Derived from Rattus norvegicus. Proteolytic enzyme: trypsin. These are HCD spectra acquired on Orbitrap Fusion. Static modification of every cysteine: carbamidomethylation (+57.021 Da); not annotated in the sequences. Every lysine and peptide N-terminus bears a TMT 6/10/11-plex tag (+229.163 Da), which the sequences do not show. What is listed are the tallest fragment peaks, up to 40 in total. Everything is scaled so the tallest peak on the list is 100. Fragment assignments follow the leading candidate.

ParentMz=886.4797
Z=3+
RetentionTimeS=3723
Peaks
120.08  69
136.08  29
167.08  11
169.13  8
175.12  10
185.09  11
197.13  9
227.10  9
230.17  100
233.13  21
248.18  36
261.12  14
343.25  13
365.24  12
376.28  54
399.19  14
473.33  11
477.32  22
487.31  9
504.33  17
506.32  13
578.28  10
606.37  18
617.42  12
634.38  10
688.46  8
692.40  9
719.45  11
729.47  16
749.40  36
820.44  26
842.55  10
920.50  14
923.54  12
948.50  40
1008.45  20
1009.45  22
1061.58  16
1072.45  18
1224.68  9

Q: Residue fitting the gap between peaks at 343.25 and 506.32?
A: Peak-to-peak difference 163.07; matches tyrosine (Y), residue mass 163.06.

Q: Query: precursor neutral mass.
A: 2656.417 Da, calculated as (m/z − 1.00728) × 3.

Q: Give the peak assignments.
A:
ion	m/z
y1+ +K	376.28
y2+ +T	477.32
y3+ +E	606.37
y4+ +L	719.45
y6+ +GF	923.54
b1+ +L	343.25
b2+ +Y	506.32
b3+ +Q	634.38
b4+ +D	749.40
b5+ +A	820.44
b6+ +Q	948.50
b7+ +L	1061.58
a6+	920.50
int PS-H2O	167.08
int PS	185.09
int PSVD	399.19
immonium F	120.08
immonium Y	136.08
intact tag	230.17

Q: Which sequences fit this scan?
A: LYQDAQLPSVDFQGFLETK (0.99)

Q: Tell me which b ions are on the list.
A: b1, b2, b3, b4, b5, b6 and b7.

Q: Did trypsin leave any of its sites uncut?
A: Zero.

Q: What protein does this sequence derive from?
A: Trimethyllysine dioxygenase, mitochondrial (Tmlhe, Q91ZW6), residues 156 to 174.